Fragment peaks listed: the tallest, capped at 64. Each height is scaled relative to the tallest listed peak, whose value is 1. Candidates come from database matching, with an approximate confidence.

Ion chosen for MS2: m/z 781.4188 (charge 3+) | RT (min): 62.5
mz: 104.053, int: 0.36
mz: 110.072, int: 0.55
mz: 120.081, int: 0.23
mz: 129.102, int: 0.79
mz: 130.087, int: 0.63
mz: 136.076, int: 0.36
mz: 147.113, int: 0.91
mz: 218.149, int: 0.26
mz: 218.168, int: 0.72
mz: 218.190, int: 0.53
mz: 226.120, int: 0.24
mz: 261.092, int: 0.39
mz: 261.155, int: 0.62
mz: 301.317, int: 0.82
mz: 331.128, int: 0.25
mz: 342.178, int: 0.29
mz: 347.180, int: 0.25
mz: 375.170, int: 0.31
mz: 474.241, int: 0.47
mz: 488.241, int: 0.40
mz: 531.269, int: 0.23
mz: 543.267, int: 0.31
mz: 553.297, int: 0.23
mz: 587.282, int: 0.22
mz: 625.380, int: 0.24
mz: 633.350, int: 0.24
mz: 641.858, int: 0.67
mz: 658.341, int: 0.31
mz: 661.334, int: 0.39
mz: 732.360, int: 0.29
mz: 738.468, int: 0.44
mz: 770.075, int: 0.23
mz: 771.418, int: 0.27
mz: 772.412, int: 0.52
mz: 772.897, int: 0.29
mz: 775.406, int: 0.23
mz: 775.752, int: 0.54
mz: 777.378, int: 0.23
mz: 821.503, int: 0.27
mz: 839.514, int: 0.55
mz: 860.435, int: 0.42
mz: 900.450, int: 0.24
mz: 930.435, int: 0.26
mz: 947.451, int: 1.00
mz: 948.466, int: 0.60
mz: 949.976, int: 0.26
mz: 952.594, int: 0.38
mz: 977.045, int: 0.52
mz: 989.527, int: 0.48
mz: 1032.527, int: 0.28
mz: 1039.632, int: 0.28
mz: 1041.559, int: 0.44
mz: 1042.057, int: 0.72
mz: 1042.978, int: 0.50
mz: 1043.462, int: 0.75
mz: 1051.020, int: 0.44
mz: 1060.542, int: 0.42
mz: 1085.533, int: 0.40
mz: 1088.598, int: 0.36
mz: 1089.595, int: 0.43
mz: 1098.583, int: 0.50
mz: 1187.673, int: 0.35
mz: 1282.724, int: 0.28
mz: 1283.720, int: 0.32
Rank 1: VQRQLLTLSNELSQARDENK
Estimated probability: 99%
Elemental formula: C97H168N32O35
Error: -0.2 ppm
Protein: Ezrin (Ezr, P26040)
Measured neutral mass: 2341.235 Da
Peaks accounted for:
mz,ion
129.10,y1-H2O
130.09,y1-NH3
147.11,y1
261.16,y2
331.13,internal SNE
474.24,y8^2
625.38,b5
633.35,b11-NH3^2
641.86,b11^2
661.33,y5
732.36,y6
738.47,b6
775.41,parent-H2O^3
775.75,parent-NH3^3
821.50,b7-H2O
839.51,b7
860.44,y7
930.44,y8-NH3
947.45,y8
952.59,b8
977.05,b17^2
1032.53,b18-H2O^2
1039.63,b9
1041.56,b18^2
1042.06,b18^2 isotope
1060.54,y9
1098.58,b19^2
1282.72,b11
1283.72,b11 isotope
Probable second peptide in the scan: AM(ox)GVVVATGVNTEIGK/2 at m/z 781.42, with b4 375.17, y10 989.53, y11 1088.60, y12 1187.67

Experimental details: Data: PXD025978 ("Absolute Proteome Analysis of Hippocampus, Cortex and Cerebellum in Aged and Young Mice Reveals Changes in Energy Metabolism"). The specimen is from Mus musculus. Recorded for this sample: strain: C57BL/10J; extract: SDS lysate, MED FASP LysC and trypsin digest. Protease: trypsin. Setup: Q Exactive HF, HCD.